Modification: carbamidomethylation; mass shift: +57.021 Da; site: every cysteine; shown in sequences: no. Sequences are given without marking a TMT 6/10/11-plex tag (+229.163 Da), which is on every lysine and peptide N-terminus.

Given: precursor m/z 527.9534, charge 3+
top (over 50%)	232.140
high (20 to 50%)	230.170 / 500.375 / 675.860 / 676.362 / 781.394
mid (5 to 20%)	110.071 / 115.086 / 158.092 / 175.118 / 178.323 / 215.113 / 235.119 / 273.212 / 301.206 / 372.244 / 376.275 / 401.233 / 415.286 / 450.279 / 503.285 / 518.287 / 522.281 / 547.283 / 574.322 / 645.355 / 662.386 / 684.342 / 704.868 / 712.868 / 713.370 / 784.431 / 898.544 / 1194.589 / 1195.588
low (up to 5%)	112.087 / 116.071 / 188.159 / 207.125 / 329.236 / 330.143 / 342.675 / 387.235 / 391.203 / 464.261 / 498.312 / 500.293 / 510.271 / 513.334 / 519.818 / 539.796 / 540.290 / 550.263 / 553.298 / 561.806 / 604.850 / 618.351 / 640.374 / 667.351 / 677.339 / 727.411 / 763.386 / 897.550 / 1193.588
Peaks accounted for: 175.118: y1; 232.140: y2; 547.283: y5; 684.342: y6; 342.675: y6 2+; 781.394: y7; 391.203: y7 2+; 540.290: y10 2+; 301.206: b1; 372.244: b2; 503.285: b3; 574.322: b4; 645.355: b5; 401.233: b6 2+; 518.287: b8 2+; 561.806: b9 2+; 618.351: b10 2+; 675.860: b11 2+; 158.092: y1-NH3; 215.113: y2-NH3; 330.143: y3-NH3; 763.386: y7-H2O; 1193.588: y11-NH3; 784.431: b6-NH3; 553.298: b9-NH3 2+; 667.351: b11-NH3 2+; 273.212: a1; 522.281: prec-NH3 3+; 207.125: int(PH-CO); 235.119: int(PH); 550.263: int(PHSID); 110.071: H immonium; 112.087: R-NH3 immonium; 230.170: intact tag
Candidate: AAMAARPHSIDGR (confident)
Mods: only the fixed ones
Elemental formula: C63[13C]4H113N22[15N]O19S
Precursor mass error: -1.6 ppm
Cleavages seen: 12 of 12
From protein: Heterogeneous nuclear ribonucleoproteins A2/B1 (HNRNPA2B1, P22626)
Position in protein: 77-89

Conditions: organism=Homo sapiens. The study tests whether reduced nicotinamide mononucleotide (NMNH) raises NAD+ and NADH more strongly than NMN and how it affects glycolysis, the TCA cycle and cell growth. Proteomics of human cultured cells treated with NMNH or control used TMT sixplex labelling, so each run holds a mix of conditions, apparently split into HPLC fractions. The sample: material: cultured cells. Digestion: trypsin. Tandem mass spectra were obtained on Orbitrap Fusion Lumos by means of HCD fragmentation.